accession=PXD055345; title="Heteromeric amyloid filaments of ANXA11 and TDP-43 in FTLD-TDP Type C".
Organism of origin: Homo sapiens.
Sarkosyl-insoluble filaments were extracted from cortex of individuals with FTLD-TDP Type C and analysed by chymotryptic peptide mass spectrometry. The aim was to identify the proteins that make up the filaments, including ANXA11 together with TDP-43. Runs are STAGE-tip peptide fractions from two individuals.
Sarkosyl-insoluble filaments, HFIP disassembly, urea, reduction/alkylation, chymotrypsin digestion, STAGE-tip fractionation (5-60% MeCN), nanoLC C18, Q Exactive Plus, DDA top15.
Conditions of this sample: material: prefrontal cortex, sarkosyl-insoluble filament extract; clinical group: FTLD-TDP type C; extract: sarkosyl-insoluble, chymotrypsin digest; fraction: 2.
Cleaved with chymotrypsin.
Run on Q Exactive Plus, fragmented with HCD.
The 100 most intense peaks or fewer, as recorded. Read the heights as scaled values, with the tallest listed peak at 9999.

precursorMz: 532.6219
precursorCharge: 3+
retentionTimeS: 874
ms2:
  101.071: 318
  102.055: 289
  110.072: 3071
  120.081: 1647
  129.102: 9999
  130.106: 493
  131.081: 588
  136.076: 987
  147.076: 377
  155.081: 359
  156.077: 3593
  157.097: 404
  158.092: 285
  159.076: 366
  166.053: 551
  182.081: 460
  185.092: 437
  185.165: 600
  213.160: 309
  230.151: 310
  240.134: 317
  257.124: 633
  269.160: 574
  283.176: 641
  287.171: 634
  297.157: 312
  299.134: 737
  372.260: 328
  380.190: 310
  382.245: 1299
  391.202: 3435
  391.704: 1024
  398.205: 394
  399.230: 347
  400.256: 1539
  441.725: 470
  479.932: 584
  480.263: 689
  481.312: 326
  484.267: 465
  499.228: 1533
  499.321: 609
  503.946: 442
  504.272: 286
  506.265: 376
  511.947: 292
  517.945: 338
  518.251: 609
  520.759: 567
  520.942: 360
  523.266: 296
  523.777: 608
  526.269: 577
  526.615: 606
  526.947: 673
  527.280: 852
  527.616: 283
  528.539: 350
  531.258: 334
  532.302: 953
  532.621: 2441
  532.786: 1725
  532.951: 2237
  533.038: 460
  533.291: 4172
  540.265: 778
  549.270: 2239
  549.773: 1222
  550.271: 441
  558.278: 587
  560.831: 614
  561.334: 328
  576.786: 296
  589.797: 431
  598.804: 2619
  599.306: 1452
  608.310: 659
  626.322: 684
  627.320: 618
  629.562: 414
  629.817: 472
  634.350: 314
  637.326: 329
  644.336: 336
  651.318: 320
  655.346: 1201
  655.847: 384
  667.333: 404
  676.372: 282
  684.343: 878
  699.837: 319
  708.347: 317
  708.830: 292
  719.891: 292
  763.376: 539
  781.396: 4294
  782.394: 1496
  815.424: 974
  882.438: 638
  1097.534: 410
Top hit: GTKLVGGTTPGKGGQTH, high, 99%
Formula: C67H114N22O23
Explained intensity: 72%
Bond coverage: 11 of 16
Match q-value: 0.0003
From protein: Succinate--CoA ligase [ADP/GDP-forming] subunit alpha, mitochondrial (SUCLG1, P53597)
Residues: 79-95
Organism: Homo sapiens
Residues the ladder does not order: G1-T2, G7-T8, G11-K12, G13-Q15
Peak labels: 129.102 int VG-CO | 781.396 y8 | 533.291 precursor^3+ M+2 | 156.077 y1 | 391.202 y8^2+ | 110.072 imm. H | 598.804 y13^2+ | 532.621 precursor^3+ | 549.270 y12^2+ | 532.951 precursor^3+ M+1 | 400.256 b4 | 499.228 y5 | 782.394 y8 M+1 | 599.306 y13^2+ M+1 | 382.245 b4-H2O | 549.773 y12^2+ M+1 | 655.346 y14^2+ | 391.704 y8^2+ M+1 | 684.343 y7 | 527.280 precursor-NH3^3+ M+1 | 540.265 y12-H2O^2+ | 480.263 y15^3+ M+1 | 526.947 precursor-NH3^3+ | 283.176 int PGK | 882.438 y9 | 287.171 b3 | 257.124 y2 | 499.321 b5 | 526.615 precursor-H2O^3+ | 185.165 int LV-CO | 131.081 a2 | 479.932 y15^3+ | 269.160 b3-H2O | 520.759 y11^2+ | 130.106 int VG-CO M+1 | 441.725 y9^2+ | 550.271 y12^2+ M+2 | 589.797 y13-H2O^2+ | 1097.534 y12 | 157.097 int VG | 655.847 y14^2+ M+1 | 159.076 b2 | 155.081 int PG | 399.230 b9-H2O^2+ | 372.260 a4 | 481.312 b5-H2O | 101.071 imm. Q | 230.151 int TK | 213.160 int LV | 527.616 precursor-NH3^3+ M+2